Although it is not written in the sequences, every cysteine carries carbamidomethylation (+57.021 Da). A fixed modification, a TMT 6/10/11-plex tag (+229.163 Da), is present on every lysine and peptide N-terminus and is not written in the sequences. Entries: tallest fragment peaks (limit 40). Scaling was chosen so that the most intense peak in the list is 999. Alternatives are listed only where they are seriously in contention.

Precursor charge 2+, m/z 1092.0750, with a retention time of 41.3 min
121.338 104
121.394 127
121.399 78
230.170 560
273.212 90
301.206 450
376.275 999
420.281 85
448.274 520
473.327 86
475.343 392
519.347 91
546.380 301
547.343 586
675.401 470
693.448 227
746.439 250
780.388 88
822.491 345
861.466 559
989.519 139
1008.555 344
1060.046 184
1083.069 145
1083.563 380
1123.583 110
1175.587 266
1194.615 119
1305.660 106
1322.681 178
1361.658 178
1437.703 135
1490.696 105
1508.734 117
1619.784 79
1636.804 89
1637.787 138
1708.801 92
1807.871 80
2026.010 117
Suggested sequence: DVTFSDGQPFNAEAVK (confidence 90%)
Chemical formula: C92[13C]8H153N21[15N]2O31 | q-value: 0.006 | Source protein: Nickel ABC transporter, nickel/metallophore periplasmic binding protein (nikA, A0ABX6NJP1) | Residues whose order the peaks leave open: D1-N11
Peak annotations: whole tag = 230.170, y1 = 376.275, y2 = 475.343, y3 = 546.380, precursor-H2O++ = 1083.069, precursor-NH3++ = 1083.563, b11 = 1437.703, b12-H2O = 1490.696, b12 = 1508.734, b13-H2O = 1619.784, b13 = 1637.787, b14 = 1708.801, b15 = 1807.871

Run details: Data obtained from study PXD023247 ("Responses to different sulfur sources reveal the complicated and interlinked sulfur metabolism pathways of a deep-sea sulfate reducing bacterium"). Sample: Oceanidesulfovibrio marinus. Experimental condition: run type: fraction series; strain: CS1; material: cells. The digesting enzyme was trypsin. Tandem mass spectra were obtained on Q Exactive Plus by means of HCD fragmentation.